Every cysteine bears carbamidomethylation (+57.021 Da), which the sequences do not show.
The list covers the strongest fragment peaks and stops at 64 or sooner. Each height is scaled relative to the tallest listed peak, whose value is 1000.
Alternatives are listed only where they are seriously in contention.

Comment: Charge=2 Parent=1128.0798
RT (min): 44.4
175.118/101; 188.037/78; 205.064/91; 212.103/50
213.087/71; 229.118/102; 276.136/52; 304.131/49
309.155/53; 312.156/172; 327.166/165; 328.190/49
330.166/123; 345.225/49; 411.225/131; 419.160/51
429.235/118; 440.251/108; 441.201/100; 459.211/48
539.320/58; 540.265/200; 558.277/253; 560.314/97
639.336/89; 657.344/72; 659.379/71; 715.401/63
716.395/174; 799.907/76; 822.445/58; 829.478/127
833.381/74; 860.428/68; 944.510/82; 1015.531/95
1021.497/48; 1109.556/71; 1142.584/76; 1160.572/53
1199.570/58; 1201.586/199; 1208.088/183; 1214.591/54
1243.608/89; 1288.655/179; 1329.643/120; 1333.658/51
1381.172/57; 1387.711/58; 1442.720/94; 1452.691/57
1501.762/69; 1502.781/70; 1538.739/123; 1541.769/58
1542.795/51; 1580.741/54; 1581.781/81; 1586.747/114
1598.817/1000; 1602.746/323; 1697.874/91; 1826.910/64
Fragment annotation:
1598.817: y15
558.277: b5
540.265: b5-H2O
1288.655: y12
716.395: y7
312.156: b3-H2O
411.225: b4-H2O
829.478: y8
330.166: b3
429.235: b4
229.118: int. VE
1015.531: y10
1697.874: y16
639.336: b6-H2O
944.510: y9
1581.781: y15-NH3
799.907: y15 2+
657.344: b6
213.087: b2-H2O
659.379: y6
1501.762: y14
1826.910: y17
1387.711: y13
212.103: int. PN
328.190: int. VVE
Proposed peptide: ETVVEVPNVSWADIGGLENVK
Confidence in the match: very high
Mods: none
Chemical formula: C100H159N25O34
Monoisotopic mass: 2254.1481 Da
Explained intensity: 52%
Bond coverage: 12 of 20
Measured neutral mass: 2254.145 Da
Stretches of unproven order: E1-V3, S10-W11, G16-K21

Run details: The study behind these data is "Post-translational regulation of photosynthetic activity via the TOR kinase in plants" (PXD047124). Biological source: Nicotiana benthamiana. Experimental condition: material: leaf; treatment: biotin labelling; time: 2 h; extract: streptavidin enrichment of biotinylated proteins. Digest: trypsin. Peptides were fragmented with HCD and the spectra were recorded on Q Exactive.